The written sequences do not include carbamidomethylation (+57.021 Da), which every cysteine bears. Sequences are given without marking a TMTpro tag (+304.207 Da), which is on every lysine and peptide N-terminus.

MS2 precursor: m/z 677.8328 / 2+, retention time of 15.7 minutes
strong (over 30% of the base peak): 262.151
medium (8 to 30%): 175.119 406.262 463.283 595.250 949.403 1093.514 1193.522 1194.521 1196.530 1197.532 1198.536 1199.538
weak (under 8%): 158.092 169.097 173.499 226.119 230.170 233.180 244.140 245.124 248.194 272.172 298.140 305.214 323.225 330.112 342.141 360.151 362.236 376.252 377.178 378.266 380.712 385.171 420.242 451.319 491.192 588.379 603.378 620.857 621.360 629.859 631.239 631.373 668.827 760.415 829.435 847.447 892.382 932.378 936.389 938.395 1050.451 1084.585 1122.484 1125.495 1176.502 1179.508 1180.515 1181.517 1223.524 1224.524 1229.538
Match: TGPAESMDSR, near certain, 99%
Elemental formula: C48[13C]7H92N14[15N]2O21S | Explained intensity: 57% | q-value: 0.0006
Peaks accounted for:
158.092  y1-NH3
169.097  internal-PA
175.119  y1
226.119  internal-GPA
244.140  y2-H2O
245.124  y2-NH3
262.151  y2
298.140  internal-PAE
305.214  intact tag
360.151  y3-NH3
377.178  y3
378.266  a1
385.171  internal-PAES
406.262  b1
463.283  b2
491.192  y4-NH3
595.250  y5
603.378  a4
631.239  internal-PAESMD
631.373  b4
668.827  precursor-H2O²⁺
760.415  b5
829.435  b6-H2O
847.447  b6
892.382  y8
932.378  y9-NH3
949.403  y9
1093.514  b8

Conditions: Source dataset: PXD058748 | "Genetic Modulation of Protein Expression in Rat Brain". Organism of origin: Rattus norvegicus. The sample: material: whole brain. The proteins underwent trypsin digestion. The spectra come from Orbitrap Fusion, and fragmentation was by HCD.